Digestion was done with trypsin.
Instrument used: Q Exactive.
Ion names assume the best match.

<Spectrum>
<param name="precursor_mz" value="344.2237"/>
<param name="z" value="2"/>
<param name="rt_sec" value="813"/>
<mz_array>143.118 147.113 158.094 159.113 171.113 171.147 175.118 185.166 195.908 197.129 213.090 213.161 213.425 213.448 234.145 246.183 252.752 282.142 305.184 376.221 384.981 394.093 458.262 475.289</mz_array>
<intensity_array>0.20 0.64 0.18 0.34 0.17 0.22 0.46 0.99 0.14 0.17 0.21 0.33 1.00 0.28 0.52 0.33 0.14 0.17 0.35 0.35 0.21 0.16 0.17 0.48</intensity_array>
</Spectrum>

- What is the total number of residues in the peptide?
  7 amino acid residues.

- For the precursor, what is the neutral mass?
  The m/z less the proton mass (1.00728), all multiplied by 2, is 686.433 Da.

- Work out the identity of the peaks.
  y1 at 147.113, y2 at 234.145, y3 at 305.184, y4 at 376.221, y5 at 475.289, b2 at 213.161, y5-NH3 at 458.262, a2 at 185.166, int(VA-CO) at 143.118, int(VA) at 171.113

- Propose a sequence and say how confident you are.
  VIVAASK
How sure: very high, 99%

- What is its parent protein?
  Deazaflavin-dependent nitroreductase (ddn, P9WP15), residues 73 to 79.

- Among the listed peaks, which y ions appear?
  y1, y2, y3, y4 and y5.

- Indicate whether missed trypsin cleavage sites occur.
  Missed cleavages: none.

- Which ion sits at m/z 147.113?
  Assignment for m/z 147.113: y1, i.e. the last residue (K), charge 1+.